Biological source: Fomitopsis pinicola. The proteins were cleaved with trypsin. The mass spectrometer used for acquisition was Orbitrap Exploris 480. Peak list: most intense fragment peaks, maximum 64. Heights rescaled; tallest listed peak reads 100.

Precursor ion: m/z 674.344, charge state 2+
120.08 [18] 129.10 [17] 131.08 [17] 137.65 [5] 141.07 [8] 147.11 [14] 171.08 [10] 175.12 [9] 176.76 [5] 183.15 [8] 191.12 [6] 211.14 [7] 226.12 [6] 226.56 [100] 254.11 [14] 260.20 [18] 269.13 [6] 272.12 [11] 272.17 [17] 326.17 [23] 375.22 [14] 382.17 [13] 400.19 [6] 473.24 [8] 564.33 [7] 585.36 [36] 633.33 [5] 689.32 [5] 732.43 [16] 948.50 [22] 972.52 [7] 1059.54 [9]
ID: [Acetyl]-AGTQSEFPIDLK - confident
Modified residues: acetylation on the N-terminus; Bonds covered: 8 of 11; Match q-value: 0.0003; Measured neutral mass: 1346.673 Da
Ion assignments: y1 147.11; y2 260.20; y3 375.22; y5 585.36; y6 732.43; y8 948.50; b2 171.08; b3 272.12; b4 400.19; y1-H2O 129.10; y9-NH3 1059.54; b3-H2O 254.11; b4-H2O 382.17; internal-PI-CO 183.15; internal-PI 211.14; internal-PID 326.17; internal-FPID 473.24; imm F 120.08